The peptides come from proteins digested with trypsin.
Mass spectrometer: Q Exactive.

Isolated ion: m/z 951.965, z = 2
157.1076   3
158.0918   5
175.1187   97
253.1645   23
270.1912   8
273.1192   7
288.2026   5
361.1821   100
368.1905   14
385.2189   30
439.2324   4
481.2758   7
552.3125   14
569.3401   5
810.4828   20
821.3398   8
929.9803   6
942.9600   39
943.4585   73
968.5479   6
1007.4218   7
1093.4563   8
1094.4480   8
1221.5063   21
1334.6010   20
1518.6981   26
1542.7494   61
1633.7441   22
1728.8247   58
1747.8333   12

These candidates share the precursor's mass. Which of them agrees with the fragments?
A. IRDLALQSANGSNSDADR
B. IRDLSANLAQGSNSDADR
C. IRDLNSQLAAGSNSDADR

Choose A, IRDLALQSANGSNSDADR. Counting the matched b and y ions gives 15 for A, 9 for B and 9 for C.

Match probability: 0.99
Labelled peaks: 361.1821 y3+, 175.1187 y1+, 943.4585 parent-NH3++, 1542.7494 b15+, 1728.8247 b17+, 942.9600 parent-H2O++, 385.2189 b3+, 1518.6981 y15+, 253.1645 b2-NH3+, 1633.7441 y16+, 1221.5063 y12+, 810.4828 b7+, 1334.6010 y13+, 552.3125 b5-NH3+, 368.1905 b3-NH3+, 270.1912 b2+, 1093.4563 y11+, 821.3398 y8+, 481.2758 b4-NH3+, 273.1192 y2-NH3+, 968.5479 b9+, 569.3401 b5+, 158.0918 y1-NH3+, 157.1076 y1-H2O+